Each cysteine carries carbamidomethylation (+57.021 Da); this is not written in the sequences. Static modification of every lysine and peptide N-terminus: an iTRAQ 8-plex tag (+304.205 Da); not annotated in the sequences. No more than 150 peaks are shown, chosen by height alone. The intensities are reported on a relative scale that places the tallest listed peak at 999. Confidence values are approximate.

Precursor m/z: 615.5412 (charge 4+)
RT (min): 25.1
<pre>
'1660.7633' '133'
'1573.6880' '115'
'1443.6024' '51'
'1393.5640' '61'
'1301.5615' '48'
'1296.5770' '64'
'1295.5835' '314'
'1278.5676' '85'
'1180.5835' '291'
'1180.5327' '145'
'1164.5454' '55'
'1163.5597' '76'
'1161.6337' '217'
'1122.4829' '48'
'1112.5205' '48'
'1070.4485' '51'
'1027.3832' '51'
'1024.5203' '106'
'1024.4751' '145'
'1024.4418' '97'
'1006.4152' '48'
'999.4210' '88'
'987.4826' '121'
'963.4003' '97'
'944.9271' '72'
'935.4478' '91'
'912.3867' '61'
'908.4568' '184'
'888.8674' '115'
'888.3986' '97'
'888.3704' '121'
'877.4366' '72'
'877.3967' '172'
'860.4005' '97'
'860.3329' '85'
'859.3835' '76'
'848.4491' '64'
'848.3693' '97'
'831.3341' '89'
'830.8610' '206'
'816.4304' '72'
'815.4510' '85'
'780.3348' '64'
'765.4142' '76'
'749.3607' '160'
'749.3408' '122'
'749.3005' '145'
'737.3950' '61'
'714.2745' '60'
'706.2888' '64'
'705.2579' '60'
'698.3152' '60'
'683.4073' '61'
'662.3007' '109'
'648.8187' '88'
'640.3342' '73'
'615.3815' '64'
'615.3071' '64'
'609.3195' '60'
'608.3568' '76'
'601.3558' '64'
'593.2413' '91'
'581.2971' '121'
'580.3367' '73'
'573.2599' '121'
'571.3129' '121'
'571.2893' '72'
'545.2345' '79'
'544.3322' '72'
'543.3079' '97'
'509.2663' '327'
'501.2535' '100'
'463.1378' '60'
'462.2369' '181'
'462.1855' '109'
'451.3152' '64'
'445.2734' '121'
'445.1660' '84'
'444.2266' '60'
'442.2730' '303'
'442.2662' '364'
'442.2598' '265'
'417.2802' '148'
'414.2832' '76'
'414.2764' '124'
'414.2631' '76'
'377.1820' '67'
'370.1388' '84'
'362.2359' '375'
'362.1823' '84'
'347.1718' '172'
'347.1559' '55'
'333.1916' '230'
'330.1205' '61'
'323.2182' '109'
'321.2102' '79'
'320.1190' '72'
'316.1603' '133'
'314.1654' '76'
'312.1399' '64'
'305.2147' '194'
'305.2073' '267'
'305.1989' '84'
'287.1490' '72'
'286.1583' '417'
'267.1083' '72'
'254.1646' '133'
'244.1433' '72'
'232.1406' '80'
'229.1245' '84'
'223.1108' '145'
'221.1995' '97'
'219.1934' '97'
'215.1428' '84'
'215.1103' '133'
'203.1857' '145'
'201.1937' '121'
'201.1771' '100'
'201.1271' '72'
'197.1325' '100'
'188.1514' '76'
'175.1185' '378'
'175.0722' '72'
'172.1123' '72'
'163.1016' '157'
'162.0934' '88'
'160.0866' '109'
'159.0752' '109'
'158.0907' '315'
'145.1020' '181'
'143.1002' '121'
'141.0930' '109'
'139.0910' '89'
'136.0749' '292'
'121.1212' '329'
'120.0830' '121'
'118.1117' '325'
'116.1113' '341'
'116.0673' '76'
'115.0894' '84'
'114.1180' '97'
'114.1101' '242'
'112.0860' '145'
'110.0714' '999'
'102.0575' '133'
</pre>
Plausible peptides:
1. HEIDSYDDRFQSAEETGR, probability 99%
PTMs: only the fixed ones | Monoisotopic mass: 2458.1304 Da | Share of listed intensity explained: 42% | Observed mass: 2458.136 Da | Order taken from the database: Y6-D7, A13-E14
Peak assignments: imm H = 110.0714, imm R-NH3 = 112.0860, tag reporter = 114.1101, tag reporter = 114.1180, tag reporter = 116.1113, tag reporter = 118.1117, tag reporter = 121.1212, imm Y = 136.0749, y1-NH3 = 158.0907, y1 = 175.1185, y2-NH3 = 215.1103, y2 = 232.1406, b2 2+ = 286.1583, tag ion = 305.2147, y3-NH3 = 316.1603, y3 = 333.1916, a1 = 414.2764, b1 = 442.2730, y4-H2O = 444.2266, y4 = 462.2369, a2 = 543.3079, b2 = 571.3129, y5-H2O = 573.2599, y6 = 662.3007, y7 = 749.3408, y14 2+ = 830.8610, y8-H2O = 859.3835, y8 = 877.3967, y15 2+ = 888.3704, y15 2+ M+1 = 888.8674, y16 2+ = 944.9271, y9 = 1024.4751, y10-NH3 = 1163.5597, b7 = 1164.5454, y10 = 1180.5835, y11-NH3 = 1278.5676, y11 = 1295.5835, y11 M+1 = 1296.5770, y13 = 1573.6880

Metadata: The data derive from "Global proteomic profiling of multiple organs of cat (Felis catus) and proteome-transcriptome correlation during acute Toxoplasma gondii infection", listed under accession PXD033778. The sample derives from Felis catus. The sample: time: 7 days post-infection. Proteins were proteolysed with trypsin. Run on TripleTOF 5600.